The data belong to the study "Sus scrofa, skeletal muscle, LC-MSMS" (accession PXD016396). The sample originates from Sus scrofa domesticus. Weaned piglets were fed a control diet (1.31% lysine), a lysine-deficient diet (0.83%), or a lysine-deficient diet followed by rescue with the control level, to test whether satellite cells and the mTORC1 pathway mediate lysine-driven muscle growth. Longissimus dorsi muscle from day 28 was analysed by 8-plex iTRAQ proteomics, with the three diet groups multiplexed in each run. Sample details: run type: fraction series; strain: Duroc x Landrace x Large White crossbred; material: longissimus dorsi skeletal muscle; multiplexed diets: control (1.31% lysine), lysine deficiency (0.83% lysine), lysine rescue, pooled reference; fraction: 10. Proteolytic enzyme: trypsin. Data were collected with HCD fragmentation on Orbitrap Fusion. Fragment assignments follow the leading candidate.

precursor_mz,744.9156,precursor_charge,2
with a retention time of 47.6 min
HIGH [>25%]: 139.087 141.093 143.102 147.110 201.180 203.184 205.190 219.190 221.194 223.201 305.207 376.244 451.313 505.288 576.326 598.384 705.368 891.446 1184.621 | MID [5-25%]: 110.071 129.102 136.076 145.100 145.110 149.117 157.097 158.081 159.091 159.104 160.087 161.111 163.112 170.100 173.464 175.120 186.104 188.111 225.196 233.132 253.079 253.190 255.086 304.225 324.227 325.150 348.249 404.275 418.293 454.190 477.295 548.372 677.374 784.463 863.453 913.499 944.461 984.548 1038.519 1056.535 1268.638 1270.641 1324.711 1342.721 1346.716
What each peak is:
y1: 451.31
y2: 598.38
y3: 784.46
y4: 913.50
y5: 984.55
b1: 376.24
b2: 505.29
b3: 576.33
b4: 705.37
b5: 891.45
b6: 1038.52
a1: 348.25
a2: 477.30
a4: 677.37
a5: 863.45
immonium W: 159.09
Possible peptides:
  (itraq8)-AEAEWFK(itraq8), very high
Formula: C56[13C]14H105N15[15N]2O18; Precursor error: -4.5 ppm; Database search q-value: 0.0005; Precursor neutral mass: 1487.817 Da